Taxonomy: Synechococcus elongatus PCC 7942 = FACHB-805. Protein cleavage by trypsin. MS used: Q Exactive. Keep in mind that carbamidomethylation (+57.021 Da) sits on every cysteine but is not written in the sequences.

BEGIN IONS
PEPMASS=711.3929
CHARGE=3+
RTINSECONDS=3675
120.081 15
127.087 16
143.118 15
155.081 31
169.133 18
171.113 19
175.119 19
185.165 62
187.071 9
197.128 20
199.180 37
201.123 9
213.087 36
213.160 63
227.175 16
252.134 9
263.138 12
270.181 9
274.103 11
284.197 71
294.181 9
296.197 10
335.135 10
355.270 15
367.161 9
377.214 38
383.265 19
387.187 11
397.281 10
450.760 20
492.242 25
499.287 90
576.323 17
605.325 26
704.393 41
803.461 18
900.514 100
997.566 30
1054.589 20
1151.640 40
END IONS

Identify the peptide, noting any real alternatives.
LVAVLSGEPDPGPPVVIDTTR
Assignment confidence: near certain, 99%
Alternatives: n/a

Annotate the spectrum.
int(PG-CO) = 127.087 | int(VA-CO) = 143.118 | int(PG) = 155.081 | int(PV-CO) = 169.133 | int(VA) = 171.113 | y1 = 175.119 | a2 = 185.165 | int(GE) = 187.071 | int(PV) = 197.128 | int(LS) = 201.123 | int(PD) = 213.087 | b2 = 213.160 | int(PGP) = 252.134 | int(VAV) = 270.181 | int(SGE) = 274.103 | b3 = 284.197 | int(PPV) = 294.181 | int(PVV) = 296.197 | a4 = 355.270 | int(PDPG) = 367.161 | y3 = 377.214 | b4 = 383.265 | int(LSGE) = 387.187 | y8 2+ = 450.760 | y4 = 492.242 | y9 2+ = 499.287 | y11 2+ = 576.323 | y5 = 605.325 | y6 = 704.393 | y7 = 803.461 | y8 = 900.514 | y9 = 997.566 | y10 = 1054.589 | y11 = 1151.640

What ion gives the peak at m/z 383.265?
m/z 383.265 = b4; the first 4 residues (LVAV), charge 1+.

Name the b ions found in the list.
b2, b3 and b4.

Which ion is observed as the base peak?
m/z 900.514 is labelled y8, which refers to the last 8 residues (PVVIDTTR), charge 1+.